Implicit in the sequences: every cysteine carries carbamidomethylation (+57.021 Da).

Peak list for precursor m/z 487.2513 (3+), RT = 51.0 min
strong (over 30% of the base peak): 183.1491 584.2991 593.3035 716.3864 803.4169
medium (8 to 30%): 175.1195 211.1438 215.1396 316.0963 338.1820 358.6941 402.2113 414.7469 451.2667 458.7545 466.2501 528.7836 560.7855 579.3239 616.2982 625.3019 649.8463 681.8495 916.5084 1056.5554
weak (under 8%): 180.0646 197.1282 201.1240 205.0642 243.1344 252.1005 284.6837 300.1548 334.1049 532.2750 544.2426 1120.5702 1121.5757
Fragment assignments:
- 175.1195: y1 +R
- 338.1820: y2 +Y
- 451.2667: y3 +L
- 579.3239: y4 +Q
- 716.3864: y5 +H
- 358.6941: y5^2+
- 803.4169: y6 +S
- 402.2113: y6^2+
- 916.5084: y7 +L
- 458.7545: y7^2+
- 532.2750: y8^2+ +M[+15.9949]
- 1120.5702: y9 +G
- 560.7855: y9^2+
- 625.3019: y10^2+ +E
- 681.8495: y11^2+ +I
- 211.1438: b2 +PI
- 544.2426: b5 +EGM[+15.9949]
- 1056.5554: y9-CH4SO
- 528.7836: y9-CH4SO^2+
- 593.3035: y10-CH4SO^2+
- 616.2982: y10-H2O^2+
- 649.8463: y11-CH4SO^2+
- 183.1491: a2
- 201.1240: int. LS
- 205.0642: int. GM[+15.9949]
- 215.1396: int. IE-CO
- 243.1344: int. IE
- 300.1548: int. IEG
- 316.0963: int. EGM[+15.9949]-H2O
- 334.1049: int. EGM[+15.9949]
- 1121.5757: y9 iso1
Leading candidate: PIEGM[+15.9949]LSHQLYR, 99%
Calculated monoisotopic mass: 1458.7289 Da
Precursor mass error: +2.1 ppm
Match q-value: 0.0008
From protein: Peptidase M24 domain-containing protein (RvY_03235-1, A0A1D1UUE1)
Precursor neutral mass: 1458.732 Da
Residues whose order the peaks leave open: none

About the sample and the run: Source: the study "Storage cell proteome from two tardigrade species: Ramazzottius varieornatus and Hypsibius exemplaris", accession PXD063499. The study covers Ramazzottius varieornatus and Hypsibius exemplaris. Conditions of this sample: material: storage cells; treatment: starved 48 h. Proteolysis was carried out with trypsin. Setup: Orbitrap Exploris 480, HCD.